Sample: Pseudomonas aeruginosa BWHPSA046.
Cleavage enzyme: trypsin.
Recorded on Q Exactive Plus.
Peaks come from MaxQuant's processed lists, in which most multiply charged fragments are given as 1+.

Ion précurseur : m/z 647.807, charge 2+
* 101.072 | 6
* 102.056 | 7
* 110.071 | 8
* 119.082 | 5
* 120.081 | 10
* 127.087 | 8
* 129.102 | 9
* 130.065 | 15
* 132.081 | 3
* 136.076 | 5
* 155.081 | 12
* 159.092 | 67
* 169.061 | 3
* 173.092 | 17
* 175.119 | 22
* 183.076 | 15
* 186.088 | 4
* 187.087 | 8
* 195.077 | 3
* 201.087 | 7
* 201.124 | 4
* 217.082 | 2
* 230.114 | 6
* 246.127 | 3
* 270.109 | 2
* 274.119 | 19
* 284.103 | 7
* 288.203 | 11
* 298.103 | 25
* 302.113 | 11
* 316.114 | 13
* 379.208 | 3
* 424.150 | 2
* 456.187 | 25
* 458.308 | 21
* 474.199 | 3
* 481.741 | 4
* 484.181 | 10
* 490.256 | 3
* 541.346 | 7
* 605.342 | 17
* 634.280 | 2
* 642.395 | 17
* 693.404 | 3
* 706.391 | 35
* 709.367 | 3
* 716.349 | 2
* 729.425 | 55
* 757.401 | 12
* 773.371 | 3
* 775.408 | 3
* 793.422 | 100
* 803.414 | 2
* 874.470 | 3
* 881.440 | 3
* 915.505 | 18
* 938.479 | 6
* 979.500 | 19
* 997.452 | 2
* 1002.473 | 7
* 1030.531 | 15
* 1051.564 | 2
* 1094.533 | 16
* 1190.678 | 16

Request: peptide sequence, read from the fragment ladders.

Precursor m/z 647.807, charge 2+, neutral mass 1293.599 Da.

For the y series, read from the C-terminus and start from water plus a proton (19.018):
y1 175.119: +156.101 = R
y2 288.203: +113.084 = L/I
y4 458.308: +170.105 = a gap consistent with A + V, or G + L/I
y5 605.342: +147.034 = M(+15.99)
y6 706.391: +101.049 = T
y7 793.422: +87.031 = S
y8 979.500: +186.078 = W
y9 1094.533: +115.033 = D
Intact peptide (MH+) less the final y ion: 200.07 = a gap consistent with A + E

From a start of one proton (1.007), the b ions read from the N-terminal end:
b2 201.087: +200.080 = a gap consistent with A + E
b3 316.114: +115.027 = D

So far the sequence reads [200.080 Da]DWSTM[+15.9949][170.105 Da]LR, with masses in place of the unread parts. L is written for L/I.

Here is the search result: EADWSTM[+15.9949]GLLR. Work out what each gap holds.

200.080 Da is EA, whose residues add up to 200.080.
170.105 Da is GL, whose residues add up to 170.106.
Peptide mass: 1293.602 Da (calculated).

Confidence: 99%
Peak annotations:
ion	m/z
y1	175.119
y2	288.203
y4	458.308
y5	605.342
y6	706.391
y7	793.422
y8	979.500
y8^2+	490.256
y9	1094.533
b2	201.087
b3	316.114
y5-64	541.346
y6-64	642.395
y7-64	729.425
y7-18	775.408
y8-64	915.505
y8-17^2+	481.741
y9-64	1030.531
b2-18	183.076
b3-18	298.103
b4-18	484.181
a1	102.056
a2	173.092
int. WS	274.119
int. DW	302.113
W immonium	159.092